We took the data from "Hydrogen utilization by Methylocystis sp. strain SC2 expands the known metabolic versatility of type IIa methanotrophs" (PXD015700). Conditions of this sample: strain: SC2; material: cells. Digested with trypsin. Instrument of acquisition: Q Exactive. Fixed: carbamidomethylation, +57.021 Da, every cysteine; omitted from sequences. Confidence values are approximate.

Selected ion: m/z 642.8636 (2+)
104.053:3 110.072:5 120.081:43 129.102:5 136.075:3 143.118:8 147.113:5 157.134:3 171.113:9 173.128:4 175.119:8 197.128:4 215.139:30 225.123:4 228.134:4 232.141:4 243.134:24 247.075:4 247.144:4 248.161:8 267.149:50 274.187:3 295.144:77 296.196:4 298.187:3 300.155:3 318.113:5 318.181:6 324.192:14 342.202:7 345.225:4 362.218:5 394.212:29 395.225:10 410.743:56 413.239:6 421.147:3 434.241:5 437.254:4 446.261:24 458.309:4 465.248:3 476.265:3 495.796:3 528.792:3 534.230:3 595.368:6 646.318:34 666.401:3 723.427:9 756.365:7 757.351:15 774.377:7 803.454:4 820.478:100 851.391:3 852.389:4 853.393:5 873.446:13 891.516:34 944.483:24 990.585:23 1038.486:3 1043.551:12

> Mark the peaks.
  175.119 y1 +R
  232.141 y2 +G
  345.225 y3 +I
  458.309 y4 +I
  595.368 y5 +H
  666.401 y6 +A
  723.427 y7 +G
  362.218 y7++
  820.478 y8 +P
  410.743 y8++
  891.516 y9 +A
  446.261 y9++
  990.585 y10 +V
  495.796 y10++
  295.144 b2 +FF
  394.212 b3 +V
  465.248 b4 +A
  803.454 y8-NH3
  267.149 a2
  437.254 a4
  143.118 VA-CO internal
  171.113 VA internal
  247.144 FV internal
  318.181 FVA internal
  476.265 PGAHI internal
  110.072 Imm-H
  120.081 Imm-F

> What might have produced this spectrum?
FFVAPGAHIIGR 99%

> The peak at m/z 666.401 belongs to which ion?
m/z 666.401, ion y6, the last 6 residues (AHIIGR), charge 1+.

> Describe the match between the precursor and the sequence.
Calculation gives m/z 642.8642, hence an error of -1.0 ppm.

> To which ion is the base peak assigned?
The peak at m/z 820.478 is y8: the last 8 residues (PGAHIIGR), charge 1+.

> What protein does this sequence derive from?
Gamma carbonic anhydrase family protein (F7D13_13890, A0ABX6EK10, Methylocystis rosea), residues 19 to 30.